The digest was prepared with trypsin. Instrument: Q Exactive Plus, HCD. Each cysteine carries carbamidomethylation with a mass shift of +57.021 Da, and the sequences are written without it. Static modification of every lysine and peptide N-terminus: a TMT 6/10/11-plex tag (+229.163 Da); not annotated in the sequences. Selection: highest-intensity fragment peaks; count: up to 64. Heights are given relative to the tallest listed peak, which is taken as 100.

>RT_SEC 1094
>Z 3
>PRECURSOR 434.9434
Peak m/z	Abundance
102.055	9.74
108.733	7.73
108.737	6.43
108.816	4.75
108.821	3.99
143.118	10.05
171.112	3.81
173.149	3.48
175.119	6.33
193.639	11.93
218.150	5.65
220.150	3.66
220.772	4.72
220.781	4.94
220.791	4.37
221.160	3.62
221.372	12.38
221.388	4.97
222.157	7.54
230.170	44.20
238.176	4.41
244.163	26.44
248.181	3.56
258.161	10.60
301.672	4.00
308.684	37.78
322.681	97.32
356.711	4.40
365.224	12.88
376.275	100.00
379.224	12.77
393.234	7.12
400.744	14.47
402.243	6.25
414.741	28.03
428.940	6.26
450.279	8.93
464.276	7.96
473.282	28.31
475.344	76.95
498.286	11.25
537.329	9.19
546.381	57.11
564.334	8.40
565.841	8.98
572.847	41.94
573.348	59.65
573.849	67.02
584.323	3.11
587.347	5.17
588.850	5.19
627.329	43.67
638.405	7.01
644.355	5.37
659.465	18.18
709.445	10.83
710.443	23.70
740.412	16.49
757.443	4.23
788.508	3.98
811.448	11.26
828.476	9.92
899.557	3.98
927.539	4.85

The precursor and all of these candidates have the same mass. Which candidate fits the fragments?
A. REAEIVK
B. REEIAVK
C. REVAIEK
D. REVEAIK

Answer: B, REEIAVK. Matched ions (b and y): 10 for A, 16 for B, 6 for C and 6 for D.

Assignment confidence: 0.99
Labelled peaks: 102.055 = E immonium; 143.118 = int(AV-CO); 171.112 = int(AV); 193.639 = b1++; 230.170 = cleaved tag; 238.176 = y2++; 258.161 = b2++; 322.681 = b3++; 376.275 = y1; 379.224 = b4++; 414.741 = b5++; 428.940 = precursor-H2O+++; 464.276 = b6++; 475.344 = y2; 498.286 = b2-NH3; 546.381 = y3; 627.329 = b3-NH3; 644.355 = b3; 659.465 = y4; 740.412 = b4-NH3; 757.443 = b4; 788.508 = y5; 811.448 = b5-NH3; 828.476 = b5; 927.539 = b6